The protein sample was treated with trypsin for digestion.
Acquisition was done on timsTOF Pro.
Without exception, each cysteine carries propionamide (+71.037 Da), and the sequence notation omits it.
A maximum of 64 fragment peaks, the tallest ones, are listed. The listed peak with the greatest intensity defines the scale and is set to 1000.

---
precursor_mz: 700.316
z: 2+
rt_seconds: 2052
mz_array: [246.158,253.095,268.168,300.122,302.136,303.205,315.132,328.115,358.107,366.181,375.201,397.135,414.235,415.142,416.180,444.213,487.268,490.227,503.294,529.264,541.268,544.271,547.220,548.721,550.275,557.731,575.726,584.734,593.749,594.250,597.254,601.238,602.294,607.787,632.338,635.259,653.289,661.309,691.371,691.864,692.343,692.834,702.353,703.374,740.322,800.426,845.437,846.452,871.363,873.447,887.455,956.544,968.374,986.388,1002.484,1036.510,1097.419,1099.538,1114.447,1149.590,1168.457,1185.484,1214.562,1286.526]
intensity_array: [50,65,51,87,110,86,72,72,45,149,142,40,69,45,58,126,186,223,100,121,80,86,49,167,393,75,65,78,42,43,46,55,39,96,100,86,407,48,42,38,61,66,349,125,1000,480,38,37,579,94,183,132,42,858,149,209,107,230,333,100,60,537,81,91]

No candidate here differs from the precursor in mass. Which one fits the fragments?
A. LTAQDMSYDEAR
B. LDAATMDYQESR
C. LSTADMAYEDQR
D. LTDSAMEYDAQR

A
b and y ions with a match: 13 for A, 1 for B, 1 for C and 2 for D.

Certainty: very high
Labelled peaks:
246.158,y2+
268.168,b3-H2O+
315.132,internal-AQD
375.201,y3+
414.235,b4+
416.180,internal-TAQD
490.227,y4+
529.264,b5+
548.721,y9-H2O++
557.731,y9++
584.734,y10-NH3++
635.259,y11-NH3++
653.289,y5+
740.322,y6+
871.363,y7+
968.374,y8-H2O+
986.388,y8+
1097.419,y9-NH3+
1114.447,y9+
1168.457,y10-NH3+
1185.484,y10+
1286.526,y11+